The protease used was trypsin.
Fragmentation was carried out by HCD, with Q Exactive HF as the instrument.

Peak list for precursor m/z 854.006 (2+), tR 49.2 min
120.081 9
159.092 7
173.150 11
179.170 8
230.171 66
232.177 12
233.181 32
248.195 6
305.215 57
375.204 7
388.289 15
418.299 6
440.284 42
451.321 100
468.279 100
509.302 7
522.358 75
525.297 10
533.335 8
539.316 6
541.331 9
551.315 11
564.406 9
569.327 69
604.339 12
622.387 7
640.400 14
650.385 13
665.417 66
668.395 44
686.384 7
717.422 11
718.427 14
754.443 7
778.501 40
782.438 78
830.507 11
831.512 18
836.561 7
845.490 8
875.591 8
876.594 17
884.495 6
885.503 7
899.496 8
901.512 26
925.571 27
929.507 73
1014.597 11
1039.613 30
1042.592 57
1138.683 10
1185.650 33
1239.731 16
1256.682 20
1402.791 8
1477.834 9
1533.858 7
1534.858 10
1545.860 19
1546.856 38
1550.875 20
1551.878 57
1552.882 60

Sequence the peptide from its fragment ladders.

Neutral precursor mass: 1705.997 Da, from m/z 854.006 at charge 2+.

Beginning at water plus a proton (19.018), read the y ions from the C-terminus:
y1 451.321: +432.303 = K(+304.21)
y2 522.358: +71.037 = A
y3 665.417: +143.059 = E(+14.02)
y4 778.501: +113.084 = L/I
y5 925.571: +147.070 = F
y6 1039.613: +114.042 = N
y7 1138.683: +99.070 = V
y8 1239.731: +101.048 = T
Beyond the last y ion, up to the whole peptide (MH+): 467.27 = Y with the terminal +304.21

b series read N-terminus first; origin at a proton (1.007):
b1 468.279: +467.272 = Y with the terminal +304.21
b2 569.327: +101.048 = T
b3 668.395: +99.068 = V
b4 782.438: +114.043 = N
b5 929.507: +147.069 = F
b6 1042.592: +113.085 = L/I
b7 1185.650: +143.058 = E(+14.02)
b8 1256.682: +71.032 = A
How far from the last b ion to MH+ minus water? 432.31 = K(+304.21)

The matched peptide reads (+304.21)-YTVNFLE(+14.02)AK(+304.21) and has a calculated mass of 1705.990 Da. Note that the steps do not separate L from I.

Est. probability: 90%
Peak identities:
- 451.321: y1
- 522.358: y2
- 665.417: y3
- 778.501: y4
- 925.571: y5
- 1039.613: y6
- 1138.683: y7
- 1239.731: y8
- 468.279: b1
- 569.327: b2
- 668.395: b3
- 782.438: b4
- 929.507: b5
- 1042.592: b6
- 1185.650: b7
- 1256.682: b8
- 551.315: b2-H2O
- 650.385: b3-H2O
- 440.284: a1
- 541.331: a2
- 640.400: a3
- 754.443: a4
- 901.512: a5
- 1014.597: a6
- 845.490: precursor-NH3++
- 375.204: int NFL
- 120.081: F immonium
- 305.215: tag ion